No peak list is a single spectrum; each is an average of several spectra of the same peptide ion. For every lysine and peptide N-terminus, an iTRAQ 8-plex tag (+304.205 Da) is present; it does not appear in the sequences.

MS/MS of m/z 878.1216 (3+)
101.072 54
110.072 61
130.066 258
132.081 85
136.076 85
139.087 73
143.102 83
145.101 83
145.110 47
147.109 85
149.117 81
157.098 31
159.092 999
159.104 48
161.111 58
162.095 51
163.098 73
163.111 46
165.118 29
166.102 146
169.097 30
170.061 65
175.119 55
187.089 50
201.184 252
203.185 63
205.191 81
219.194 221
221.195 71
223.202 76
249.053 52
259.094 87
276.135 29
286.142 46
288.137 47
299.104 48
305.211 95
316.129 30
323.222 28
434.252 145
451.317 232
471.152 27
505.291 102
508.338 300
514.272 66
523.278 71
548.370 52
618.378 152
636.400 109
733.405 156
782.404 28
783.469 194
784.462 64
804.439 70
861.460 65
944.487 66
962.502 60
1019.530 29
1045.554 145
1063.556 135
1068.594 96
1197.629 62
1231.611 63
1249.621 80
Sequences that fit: {"EAIDAGTTWWEGDLFQGK": "99%"}
Mods: only the fixed ones
Monoisotopic mass: 2631.3430 Da
Bonds covered: 15 of 17
From protein: Acyl-coenzyme A dehydrogenase (fadE, Q47146)
Taxon: Escherichia coli
Residues the ladder does not order: G12-L14
Fragment matches: 101.072 [imm(Q)], 159.092 [imm(W)], 276.135 [int FQ], 286.142 [int GDL], 288.137 [int TW], 305.211 [tag ion], 316.129 [int WE], 434.252 [b1], 451.317 [y1], 505.291 [b2], 508.338 [y2], 618.378 [b3], 636.400 [y3], 733.405 [b4], 783.469 [y4], 784.462 [y4 13C], 804.439 [b5], 861.460 [b6], 944.487 [b7-H2O], 962.502 [b7], 1045.554 [b8-H2O], 1063.556 [b8], 1068.594 [y7], 1197.629 [y8], 1231.611 [b9-H2O], 1249.621 [b9]

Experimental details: The sample was prepared from Escherichia coli. Fragmented by HCD.